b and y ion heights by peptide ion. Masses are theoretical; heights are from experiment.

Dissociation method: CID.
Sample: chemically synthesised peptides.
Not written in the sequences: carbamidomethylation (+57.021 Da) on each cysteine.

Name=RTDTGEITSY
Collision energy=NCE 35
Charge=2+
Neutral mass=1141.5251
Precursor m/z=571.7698
| m/z | int | assignment |
| ----- | ----- | ----- |
| 182.081 | 228 | y1+ |
| 269.113 | 632 | y2+ |
| 370.161 | 417 | y3+ |
| 373.183 | 38 | b3+ |
| 387.193 | 38 | b7++ |
| 437.717 | 202 | b8++ |
| 474.231 | 51 | b4+ |
| 481.233 | 266 | b9++ |
| 483.245 | 215 | y4+ |
| 531.252 | 51 | b5+ |
| 660.295 | 291 | b6+ |
| 669.309 | 25 | y6+ |
| 770.357 | 25 | y7+ |
| 773.379 | 873 | b7+ |
| 874.427 | 999 | b8+ |
| 961.458 | 519 | b9+ |
$$$$

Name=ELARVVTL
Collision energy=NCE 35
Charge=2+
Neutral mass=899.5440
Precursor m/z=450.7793
| m/z | int | assignment |
| ----- | ----- | ----- |
| 132.102 | 77 | y1+ |
| 233.150 | 999 | y2+ |
| 243.134 | 44 | b2+ |
| 332.218 | 55 | y3+ |
| 385.232 | 198 | b7++ |
| 386.258 | 66 | y7++ |
| 431.286 | 33 | y4+ |
| 470.272 | 11 | b4+ |
| 569.341 | 22 | b5+ |
| 587.388 | 33 | y5+ |
| 658.425 | 99 | y6+ |
| 668.409 | 241 | b6+ |
| 769.457 | 132 | b7+ |
| 771.509 | 11 | y7+ |
$$$$

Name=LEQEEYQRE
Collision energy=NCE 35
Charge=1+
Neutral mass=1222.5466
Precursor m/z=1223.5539
| m/z | int | assignment |
| ----- | ----- | ----- |
| 432.220 | 40 | y3+ |
| 500.235 | 10 | b4+ |
| 595.283 | 420 | y4+ |
| 629.278 | 40 | b5+ |
| 724.326 | 420 | y5+ |
| 792.341 | 80 | b6+ |
| 853.369 | 70 | y6+ |
| 920.400 | 70 | b7+ |
| 981.427 | 999 | y7+ |
| 1076.501 | 539 | b8+ |
| 1110.470 | 110 | y8+ |
$$$$

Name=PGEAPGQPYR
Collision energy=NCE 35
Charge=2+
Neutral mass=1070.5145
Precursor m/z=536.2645
| m/z | int | assignment |
| ----- | ----- | ----- |
| 155.081 | 20 | b2+ |
| 175.119 | 20 | y1+ |
| 284.124 | 120 | b3+ |
| 355.161 | 370 | b4+ |
| 359.188 | 40 | y6++ |
| 394.706 | 20 | y7++ |
| 435.235 | 190 | y3+ |
| 452.214 | 20 | b5+ |
| 563.294 | 10 | y4+ |
| 620.315 | 70 | y5+ |
| 637.294 | 70 | b7+ |
| 717.368 | 999 | y6+ |
| 788.405 | 170 | y7+ |
| 897.410 | 20 | b9+ |
| 917.448 | 60 | y8+ |
| 974.469 | 80 | y9+ |
$$$$

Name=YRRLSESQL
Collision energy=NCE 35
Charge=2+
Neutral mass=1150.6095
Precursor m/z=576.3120
| m/z | int | assignment |
| ----- | ----- | ----- |
| 260.160 | 40 | y2+ |
| 295.182 | 30 | b4++ |
| 320.172 | 80 | b2+ |
| 347.193 | 90 | y3+ |
| 403.219 | 999 | b6++ |
| 416.730 | 50 | y7++ |
| 446.735 | 370 | b7++ |
| 476.273 | 190 | b3+ |
| 494.780 | 100 | y8++ |
| 510.765 | 500 | b8++ |
| 563.267 | 30 | y5+ |
| 589.357 | 30 | b4+ |
| 676.351 | 70 | y6+ |
| 805.432 | 50 | b6+ |
| 832.452 | 230 | y7+ |
| 892.464 | 30 | b7+ |
$$$$